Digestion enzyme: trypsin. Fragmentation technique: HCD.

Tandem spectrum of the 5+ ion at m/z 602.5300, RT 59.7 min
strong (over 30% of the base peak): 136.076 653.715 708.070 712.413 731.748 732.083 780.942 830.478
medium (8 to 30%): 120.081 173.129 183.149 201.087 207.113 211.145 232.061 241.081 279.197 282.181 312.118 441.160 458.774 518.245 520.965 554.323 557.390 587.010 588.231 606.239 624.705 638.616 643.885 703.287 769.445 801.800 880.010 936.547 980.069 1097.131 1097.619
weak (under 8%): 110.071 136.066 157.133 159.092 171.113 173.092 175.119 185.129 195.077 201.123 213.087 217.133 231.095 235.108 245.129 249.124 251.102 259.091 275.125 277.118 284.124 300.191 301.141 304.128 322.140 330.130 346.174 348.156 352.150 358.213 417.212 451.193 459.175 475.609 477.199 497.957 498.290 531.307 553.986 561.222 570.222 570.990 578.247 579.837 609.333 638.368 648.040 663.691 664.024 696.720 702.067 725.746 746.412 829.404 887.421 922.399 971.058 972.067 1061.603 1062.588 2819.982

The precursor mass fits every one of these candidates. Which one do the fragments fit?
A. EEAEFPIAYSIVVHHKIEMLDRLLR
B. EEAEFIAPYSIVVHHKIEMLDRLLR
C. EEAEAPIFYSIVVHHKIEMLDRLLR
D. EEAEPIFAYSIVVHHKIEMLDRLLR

EEAEFPIAYSIVVHHKIEMLDRLLR, labeled A.

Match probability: 90%
Assignments: 110.071: immonium H | 120.081: immonium F | 136.076: immonium Y | 157.133: internal-IA-CO | 173.092: internal-EA-CO | 173.129: internal-SI-CO | 175.119: y(1) | 183.149: internal-PI-CO | 185.129: internal-IA | 201.087: internal-EA | 201.123: internal-SI | 207.113: internal-AY-CO | 211.145: internal-PI | 217.133: internal-FP-CO | 231.095: a(2) | 235.108: internal-AY | 241.081: b(2)-H2O | 245.129: internal-FP | 249.124: internal-EF-CO | 251.102: internal-YS | 259.091: b(2) | 275.125: internal-HH | 277.118: internal-EF | 279.197: y(4)++ | 282.181: internal-PIA | 300.191: internal-SIV | 304.128: internal-AYS-H2O | 312.118: b(3)-H2O | 322.140: internal-AYS | 330.130: b(3) | 348.156: internal-AEF | 358.213: internal-FPI | 441.160: b(4)-H2O | 458.774: y(7)++ | 459.175: b(4) | 477.199: internal-EAEF | 520.965: y(12)+++ | 553.986: y(13)+++ | 554.323: y(13)+++ iso1 | 557.390: y(4) | 578.247: a(5) | 579.837: y(9)++ | 587.010: y(14)+++ | 588.231: b(5)-H2O | 606.239: b(5) | 624.705: y(15)+++ | 643.885: y(10)++ | 653.715: y(16)+++ | 703.287: b(6) | 708.070: y(17)+++ | 712.413: y(11)++ | 731.748: y(18)+++ | 732.083: y(18)+++ iso1 | 769.445: y(19)+++ | 780.942: y(12)++ | 801.800: y(20)+++ | 830.478: y(13)++ | 880.010: y(14)++ | 887.421: b(8) | 936.547: y(15)++ | 971.058: y(16)-H2O++ | 980.069: y(16)++ | 1061.603: y(17)++